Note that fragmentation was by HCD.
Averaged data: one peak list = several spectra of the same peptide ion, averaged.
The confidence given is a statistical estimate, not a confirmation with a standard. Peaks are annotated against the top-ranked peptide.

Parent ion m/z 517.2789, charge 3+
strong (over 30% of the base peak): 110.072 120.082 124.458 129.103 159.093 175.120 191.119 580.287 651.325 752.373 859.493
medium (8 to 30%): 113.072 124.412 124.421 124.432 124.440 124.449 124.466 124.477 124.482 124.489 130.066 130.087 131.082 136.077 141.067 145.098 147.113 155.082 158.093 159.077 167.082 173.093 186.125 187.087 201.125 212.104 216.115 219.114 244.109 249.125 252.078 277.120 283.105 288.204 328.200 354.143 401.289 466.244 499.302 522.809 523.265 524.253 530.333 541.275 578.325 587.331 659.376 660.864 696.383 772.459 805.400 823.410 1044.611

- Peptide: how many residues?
  The peptide has 14 residues.

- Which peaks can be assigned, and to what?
  - y1+ +R, 175.120
- y2+ +I, 288.204
- y3+ +I, 401.289
- y4+ +E, 530.333
- y5+ +E, 659.376
- y6+ +L, 772.459
- y7+ +S, 859.493
- y9+ +GK, 1044.611
- y9++, 522.809
- y10++ +E, 587.331
- y11++ +F, 660.864
- y12++ +A, 696.383
- b2+ +GT, 159.077
- y1-NH3+, 158.093
- y10-H2O++, 578.325
- b2-H2O+, 141.067
- b3-H2O+, 212.104
- a2+, 131.082
- imm F, 120.082

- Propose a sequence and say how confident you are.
  GTAFEGKSLEEIIR, probability 0.99

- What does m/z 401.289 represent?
  m/z 401.289 is labelled y3+, which refers to the last 3 residues (IIR), charge 1+.

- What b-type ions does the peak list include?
  b2.

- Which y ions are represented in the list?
  y1, y2, y3, y4, y5, y6, y7, y9, y10, y11 and y12.

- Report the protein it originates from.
  Superoxide dismutase [Fe] (sodB, P0AGD3), residues 45 to 58.